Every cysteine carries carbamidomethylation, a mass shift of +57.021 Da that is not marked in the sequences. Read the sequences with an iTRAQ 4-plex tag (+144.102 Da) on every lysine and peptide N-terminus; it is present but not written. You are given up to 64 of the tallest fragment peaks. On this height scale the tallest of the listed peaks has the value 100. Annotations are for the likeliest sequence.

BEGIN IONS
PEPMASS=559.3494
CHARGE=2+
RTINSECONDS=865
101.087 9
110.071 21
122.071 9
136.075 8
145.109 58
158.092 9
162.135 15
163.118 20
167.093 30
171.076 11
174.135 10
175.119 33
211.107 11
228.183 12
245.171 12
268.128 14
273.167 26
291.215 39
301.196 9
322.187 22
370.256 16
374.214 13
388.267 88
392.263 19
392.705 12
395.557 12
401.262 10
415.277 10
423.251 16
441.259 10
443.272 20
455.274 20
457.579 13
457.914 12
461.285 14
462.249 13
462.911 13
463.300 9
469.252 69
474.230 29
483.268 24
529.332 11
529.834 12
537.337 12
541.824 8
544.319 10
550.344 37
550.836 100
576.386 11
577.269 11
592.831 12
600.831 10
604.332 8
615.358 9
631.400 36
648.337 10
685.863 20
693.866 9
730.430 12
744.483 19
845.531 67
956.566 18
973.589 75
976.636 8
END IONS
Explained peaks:
| m/z | ion |
|---|---|
| 291.22 | y1 +K |
| 388.27 | y2 +P |
| 631.40 | y4 +SR |
| 744.48 | y5 +I |
| 845.53 | y6 +T |
| 273.17 | b1 +Q |
| 374.21 | b2 +T |
| 730.43 | b5 +ISR |
| 370.26 | y2-18 |
| 245.17 | a1 |
| 550.34 | p-18(2+) |
| 550.84 | p-17(2+) |
| 145.11 | tag ion |
Match: QTISRPK
Confidence: 0.99
Precursor mass error: -1.5 ppm; Share of listed intensity explained: 39%; Cleavages seen: 5 of 6; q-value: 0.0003; Stretches of unproven order: S4-R5

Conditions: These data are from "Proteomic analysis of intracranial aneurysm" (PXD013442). The sample material stems from Homo sapiens. The sample: material: brain vessel tissue; groups in itraq mix: control and three intracranial aneurysm subgroups (pooled). Protease: trypsin. Acquisition details: instrument LTQ Orbitrap, fragmentation HCD.